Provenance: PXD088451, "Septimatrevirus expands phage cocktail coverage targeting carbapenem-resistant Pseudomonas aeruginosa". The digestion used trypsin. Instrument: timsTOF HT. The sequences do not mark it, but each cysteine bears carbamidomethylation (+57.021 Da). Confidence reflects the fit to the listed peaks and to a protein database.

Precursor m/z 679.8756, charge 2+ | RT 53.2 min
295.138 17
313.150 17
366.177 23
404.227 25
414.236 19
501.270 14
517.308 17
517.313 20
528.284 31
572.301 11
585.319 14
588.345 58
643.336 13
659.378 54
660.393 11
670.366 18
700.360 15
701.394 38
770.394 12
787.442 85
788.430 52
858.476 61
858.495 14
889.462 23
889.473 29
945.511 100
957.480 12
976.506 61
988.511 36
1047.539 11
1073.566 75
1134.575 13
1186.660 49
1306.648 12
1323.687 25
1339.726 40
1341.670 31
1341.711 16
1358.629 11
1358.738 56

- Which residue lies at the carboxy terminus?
  Residue: arginine (R).

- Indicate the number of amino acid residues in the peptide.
  It contains 14 residues.

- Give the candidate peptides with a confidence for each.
  ATLQSAQAALSAAR, 0.99

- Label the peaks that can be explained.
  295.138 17 none
313.150 17 none
366.177 23 none
404.227 25 y4
414.236 19 b4
501.270 14 b5
517.308 17 y5
517.313 20 none
528.284 31 y11-H2O²⁺
572.301 11 b6
585.319 14 y12-NH3²⁺
588.345 58 y6
643.336 13 none
659.378 54 y7
660.393 11 none
670.366 18 none
700.360 15 b7
701.394 38 none
770.394 12 none
787.442 85 y8
788.430 52 none
858.476 61 y9
858.495 14 none
889.462 23 none
889.473 29 none
945.511 100 y10
957.480 12 none
976.506 61 none
988.511 36 none
1047.539 11 none
1073.566 75 y11
1134.575 13 none
1186.660 49 y12
1306.648 12 none
1323.687 25 none
1339.726 40 none
1341.670 31 none
1341.711 16 none
1358.629 11 none
1358.738 56 precursor

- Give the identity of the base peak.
  The ion y10 accounts for m/z 945.511: the last 10 residues (SAQAALSAAR), charge 1+.

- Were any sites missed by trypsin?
  There are none.

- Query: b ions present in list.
  b4, b5, b6 and b7.

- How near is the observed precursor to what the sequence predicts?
  theoretical_mz=679.8730; error=+3.9 ppm.